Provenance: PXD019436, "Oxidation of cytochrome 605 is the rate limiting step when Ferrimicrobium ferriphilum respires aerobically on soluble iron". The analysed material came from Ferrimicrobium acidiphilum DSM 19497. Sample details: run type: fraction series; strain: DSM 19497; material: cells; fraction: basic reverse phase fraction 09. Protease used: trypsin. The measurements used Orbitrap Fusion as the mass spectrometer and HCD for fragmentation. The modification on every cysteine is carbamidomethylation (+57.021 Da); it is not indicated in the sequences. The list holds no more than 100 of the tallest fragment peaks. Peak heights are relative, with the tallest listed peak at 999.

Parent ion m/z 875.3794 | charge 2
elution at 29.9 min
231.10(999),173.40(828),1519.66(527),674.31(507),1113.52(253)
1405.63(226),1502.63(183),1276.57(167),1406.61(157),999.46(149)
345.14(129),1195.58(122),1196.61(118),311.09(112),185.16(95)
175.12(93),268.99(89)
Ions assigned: 231.10 y2; 1519.66 b12; 674.31 b5; 1113.52 b9; 1405.63 b11; 1502.63 b12-NH3; 1276.57 b10; 999.46 b8; 345.14 y3
Possible peptides:
1. FFNHQPDLNYENPD, probability 0.90
Modified residues: none
Theoretical neutral mass: 1748.7431 Da
Explained intensity: 66%
Bond coverage: 6 of 13
Source protein: maltose alpha-D-glucosyltransferase (treS, A0A0D8FYM6)
Position in protein: 176-189
Specificity: one end was not made by the enzyme
Order not fixed by the main ion series: F1-Q5, P6-L8, P13-D14